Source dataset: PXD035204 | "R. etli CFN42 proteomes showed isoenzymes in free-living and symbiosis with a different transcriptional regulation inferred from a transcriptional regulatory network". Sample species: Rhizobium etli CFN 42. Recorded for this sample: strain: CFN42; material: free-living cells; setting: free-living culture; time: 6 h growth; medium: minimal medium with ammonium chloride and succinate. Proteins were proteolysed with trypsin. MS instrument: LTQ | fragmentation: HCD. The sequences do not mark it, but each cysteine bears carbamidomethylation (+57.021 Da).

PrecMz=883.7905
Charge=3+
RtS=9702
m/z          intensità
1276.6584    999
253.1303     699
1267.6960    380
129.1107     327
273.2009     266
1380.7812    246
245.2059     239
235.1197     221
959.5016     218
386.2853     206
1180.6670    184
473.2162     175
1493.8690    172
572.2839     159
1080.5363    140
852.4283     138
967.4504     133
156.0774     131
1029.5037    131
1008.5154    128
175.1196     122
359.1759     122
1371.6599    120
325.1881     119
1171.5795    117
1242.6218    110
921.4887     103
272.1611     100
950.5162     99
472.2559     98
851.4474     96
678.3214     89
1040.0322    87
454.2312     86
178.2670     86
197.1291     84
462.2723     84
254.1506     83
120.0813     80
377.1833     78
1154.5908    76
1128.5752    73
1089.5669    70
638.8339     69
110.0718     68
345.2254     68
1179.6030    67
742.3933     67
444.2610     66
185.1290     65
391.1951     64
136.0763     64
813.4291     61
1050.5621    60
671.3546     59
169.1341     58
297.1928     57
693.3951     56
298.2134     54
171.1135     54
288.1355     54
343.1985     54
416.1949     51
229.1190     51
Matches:
#1 LGTAEVESALVSHNLVSEAAVVGYPH, very high
Modified residues: none; Theoretical neutral mass: 2648.3446 Da; Error: +1.9 ppm; Matched intensity: 43%; Bond coverage: 15 of 25; Source protein: Acetyl-coenzyme A synthetase (acsA, Q2K2T1); Residues: 527-552; Organism: Rhizobium etli; Observed mass: 2648.350 Da; Cleavage: one end was not made by the enzyme
Annotation:
110.0718 → immonium H
136.0763 → immonium Y
156.0774 → y1
171.1135 → b2
185.1290 → int(AL)
229.1190 → int(EV)
235.1197 → y2-H2O
253.1303 → y2
254.1506 → b3-H2O
272.1611 → b3
325.1881 → b4-H2O
343.1985 → b4
416.1949 → y3
454.2312 → b5-H2O
473.2162 → y4
572.2839 → y5
638.8339 → b13-H2O++
671.3546 → y6
742.3933 → y7
813.4291 → y8
1029.5037 → y10
1040.0322 → y20++
1089.5669 → y21++
1128.5752 → y11
1276.6584 → b13-H2O